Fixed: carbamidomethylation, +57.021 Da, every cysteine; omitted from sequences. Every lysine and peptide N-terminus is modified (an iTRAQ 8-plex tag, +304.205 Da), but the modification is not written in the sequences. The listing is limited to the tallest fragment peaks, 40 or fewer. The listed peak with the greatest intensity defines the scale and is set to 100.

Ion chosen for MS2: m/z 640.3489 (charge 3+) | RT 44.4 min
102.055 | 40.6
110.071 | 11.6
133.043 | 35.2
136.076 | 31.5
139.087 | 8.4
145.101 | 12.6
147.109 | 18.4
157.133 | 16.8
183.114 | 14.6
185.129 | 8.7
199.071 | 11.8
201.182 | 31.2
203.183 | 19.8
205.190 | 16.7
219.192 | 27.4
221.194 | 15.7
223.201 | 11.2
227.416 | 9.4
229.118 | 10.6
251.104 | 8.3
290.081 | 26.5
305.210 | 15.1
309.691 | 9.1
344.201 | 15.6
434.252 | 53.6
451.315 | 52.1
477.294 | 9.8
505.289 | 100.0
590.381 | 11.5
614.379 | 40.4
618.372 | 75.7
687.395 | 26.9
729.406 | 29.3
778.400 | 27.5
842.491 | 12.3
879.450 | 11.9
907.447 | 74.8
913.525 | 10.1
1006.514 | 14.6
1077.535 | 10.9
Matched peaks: 451.315 -> y1, 614.379 -> y2, 729.406 -> y3, 842.491 -> y4, 913.525 -> y5, 434.252 -> b1, 505.289 -> b2, 618.372 -> b3, 778.400 -> b4, 907.447 -> b5, 1006.514 -> b6, 477.294 -> a2, 590.381 -> a3, 879.450 -> a5, 157.133 -> internal AI-CO, 185.129 -> internal AI, 229.118 -> internal EV, 290.081 -> internal CE, 102.055 -> Imm-E, 133.043 -> Imm-C(cam), 136.076 -> Imm-Y, 305.210 -> whole tag
Proposed peptides:
  EAICEVALDYK, confident
Formula: C71[13C]14H139N19[15N]2O26S
Calculated mass: 1918.0331 Da
Precursor error: -4.3 ppm
Share of listed intensity explained: 72%
Bond coverage: 10 of 10
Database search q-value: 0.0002
Source protein: Spectrin beta chain (SPTBN1, A0A8C2XT25)
Protein's organism: Capra hircus
Stretches of unproven order: none

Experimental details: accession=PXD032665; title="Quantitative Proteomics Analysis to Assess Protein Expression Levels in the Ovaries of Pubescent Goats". Species sampled: Capra hircus. Proteins were cut into peptides with trypsin. The data come from Q Exactive HF.